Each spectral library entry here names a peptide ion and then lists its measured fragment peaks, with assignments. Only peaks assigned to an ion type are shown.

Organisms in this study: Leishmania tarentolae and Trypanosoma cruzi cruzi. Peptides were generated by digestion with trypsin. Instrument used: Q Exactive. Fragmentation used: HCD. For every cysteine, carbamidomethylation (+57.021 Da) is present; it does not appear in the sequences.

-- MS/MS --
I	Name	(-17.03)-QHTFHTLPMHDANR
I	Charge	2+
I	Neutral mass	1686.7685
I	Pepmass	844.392
m/z	I	Ion
175.119	20.1	y1
221.103	5.6	a2
249.098	18.3	b2
332.135	14.9	b3-18
350.146	34.2	b3
360.200	38.6	y3
469.221	10.0	a4
479.201	12.5	b4-18
497.217	22.6	b4
606.277	23.5	a5
612.283	9.9	y5
634.278	25.8	b5
717.309	23.9	b6-18
735.321	16.4	b6
830.395	14.7	b7-18
840.378	100.0	y7
848.402	10.4	b7
953.461	37.3	y8
1054.509	53.2	y9
1191.570	25.3	y10
Probability correct: 99%

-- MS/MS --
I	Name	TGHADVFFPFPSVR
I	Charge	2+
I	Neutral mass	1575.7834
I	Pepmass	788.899
m/z	I	Ion
110.072	100.0	Imm-H
120.081	46.9	Imm-F
175.119	31.1	y1
278.125	18.5	b3-18
296.136	61.9	b3
482.200	30.5	b5
581.269	38.8	b6
702.392	50.5	y6
849.462	34.8	y7
996.531	45.1	y8
1095.593	21.4	y9
1210.625	35.1	y10
Probability correct: 99%

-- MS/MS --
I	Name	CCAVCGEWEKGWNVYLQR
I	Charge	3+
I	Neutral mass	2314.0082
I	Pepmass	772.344
m/z	I	Ion
159.092	30.2	Imm-W
175.119	22.0	y1
186.123	3.3	internal KG
204.080	12.6	internal CA-28
218.059	6.2	internal CG
232.075	5.5	internal CA
260.106	5.0	internal VC
286.151	5.1	y2-17
293.073	13.7	a2
301.130	3.1	internal WN
303.178	13.4	y2
316.130	9.3	internal EW
321.068	67.5	b2
331.144	11.4	internal CAV
347.102	25.4	internal CGE
373.149	4.6	internal GEW
392.105	100.0	b3
399.235	3.6	y3-17
416.261	16.4	y3
463.179	11.8	a4
491.174	20.9	b4
502.192	3.5	internal GEWE
533.179	8.5	internal CGEW
579.325	35.1	y4
582.318	5.1	y9(2+)
678.392	15.8	y5
739.884	3.4	y11(2+)
792.437	39.4	y6
832.916	3.8	y13(2+)
837.268	7.0	b7
912.928	16.9	y14(2+)
962.464	9.1	y15(2+)
978.513	23.1	y7
997.976	11.8	y16(2+)
1035.537	83.2	y8
1146.600	3.2	y9-17
1163.632	31.4	y9
1292.676	18.7	y10
1478.761	9.8	y11
1664.804	6.4	y13
Probability correct: 99%

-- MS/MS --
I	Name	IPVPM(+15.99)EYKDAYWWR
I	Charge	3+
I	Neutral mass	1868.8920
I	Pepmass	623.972
m/z	I	Ion
136.076	68.7	Imm-Y
159.091	48.2	Imm-W
175.119	100.0	y1
183.149	64.3	a2
211.144	80.0	b2
344.172	23.8	y2-17
374.136	57.2	internal PM(+15.99)E
537.201	27.3	internal PM(+15.99)EY
547.280	41.9	y3
780.851	42.5	y11(2+)
896.407	58.5	y6
1024.504	27.1	y7
1187.566	26.6	y8
Probability correct: 99%

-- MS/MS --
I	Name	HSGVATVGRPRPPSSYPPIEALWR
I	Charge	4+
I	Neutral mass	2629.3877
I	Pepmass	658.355
m/z	I	Ion
197.103	10.7	a2
225.098	42.2	b2
344.172	7.6	y2-17
361.200	2.9	y2
381.189	3.1	b4
424.232	2.5	b9-18(2+)
442.752	4.5	y7(2+)
474.285	3.5	y3
491.280	32.5	y8(2+)
496.271	3.2	b15(3+)
545.320	17.6	y4
550.621	8.6	b16(3+)
553.273	2.4	b6
582.972	12.0	b17(3+)
653.020	2.4	b19(3+)
653.350	3.2	b19(3+) iso1
653.853	78.8	precursor-18(4+)
654.103	91.8	precursor-17(4+)
674.362	17.5	y5
696.032	4.9	b20(3+)
719.711	3.3	b21(3+)
735.385	4.8	b15-17(2+)
743.895	3.5	b15(2+)
750.744	3.2	y20(3+)
756.901	4.2	y13(2+)
757.403	5.3	b22(3+)
783.767	3.2	y21(3+)
787.445	7.3	y6
802.776	50.1	y22(3+)
816.419	2.3	b16-18(2+)
816.919	7.0	b16-17(2+)
825.430	15.2	b16(2+)
831.784	100.0	y23(3+)
883.469	10.0	y15(2+)
884.498	38.1	y7
981.549	25.7	y8
1079.057	2.3	b21(2+)
1117.090	2.3	y20-17(2+)
Probability correct: 99%